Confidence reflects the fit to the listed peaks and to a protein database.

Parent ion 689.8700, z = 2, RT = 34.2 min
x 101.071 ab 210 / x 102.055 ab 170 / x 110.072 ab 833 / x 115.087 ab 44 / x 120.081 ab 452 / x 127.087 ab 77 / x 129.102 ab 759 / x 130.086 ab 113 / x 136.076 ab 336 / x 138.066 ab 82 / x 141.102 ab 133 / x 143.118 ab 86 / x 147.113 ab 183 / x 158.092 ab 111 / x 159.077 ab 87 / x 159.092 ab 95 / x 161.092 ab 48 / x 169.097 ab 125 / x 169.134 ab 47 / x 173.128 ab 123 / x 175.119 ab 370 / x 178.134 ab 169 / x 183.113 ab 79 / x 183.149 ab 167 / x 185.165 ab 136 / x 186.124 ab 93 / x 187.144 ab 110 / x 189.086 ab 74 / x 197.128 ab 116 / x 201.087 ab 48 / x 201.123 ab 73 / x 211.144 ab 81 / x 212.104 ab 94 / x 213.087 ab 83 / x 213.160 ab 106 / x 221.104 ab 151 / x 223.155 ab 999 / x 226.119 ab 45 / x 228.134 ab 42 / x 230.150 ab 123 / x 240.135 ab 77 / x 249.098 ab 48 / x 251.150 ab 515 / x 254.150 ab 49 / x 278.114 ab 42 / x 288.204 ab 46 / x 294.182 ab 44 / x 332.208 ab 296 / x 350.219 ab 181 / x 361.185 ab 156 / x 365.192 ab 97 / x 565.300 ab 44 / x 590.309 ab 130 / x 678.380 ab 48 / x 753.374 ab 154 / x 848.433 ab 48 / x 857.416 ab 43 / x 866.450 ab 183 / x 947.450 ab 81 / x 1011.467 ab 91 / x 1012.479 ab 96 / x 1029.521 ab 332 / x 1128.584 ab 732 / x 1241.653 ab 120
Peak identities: 175.119 -> y1; 590.309 -> y5; 753.374 -> y6; 866.450 -> y7; 1029.521 -> y8; 1128.584 -> y9; 1241.653 -> y10; 251.150 -> b2; 350.219 -> b3; 158.092 -> y1-NH3; 1012.479 -> y8-NH3; 332.208 -> b3-H2O; 223.155 -> a2; 185.165 -> IV-CO internal; 213.160 -> IV internal; 110.072 -> Imm-H; 136.076 -> Imm-Y
Likeliest peptide: HIVYLYGVC(cam)VR [high, 99%]
Modified residues: carbamidomethylation on C9 | Chemical formula: C64H99N17O15S | Precursor mass error: +2.0 ppm | Explained intensity: 52% | Bond coverage: 7 of 10 | From protein: Tyrosine-protein kinase JAK1 (JAK1, P23458) | Position in protein: 649-659 | Observed mass: 1377.725 Da | Stretches of unproven order: G7-V10

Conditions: Sampled organism(s): Homo sapiens. The sample: strain: HEK293T; material: cells; treatment: paclitaxel (mitotic arrest); time: mitosis; medium: DMEM with 10% fetal bovine serum; extract: anti-FLAG immunoprecipitation, in-gel digest. For digestion, trypsin was used. Instrument: Q Exactive HF, HCD.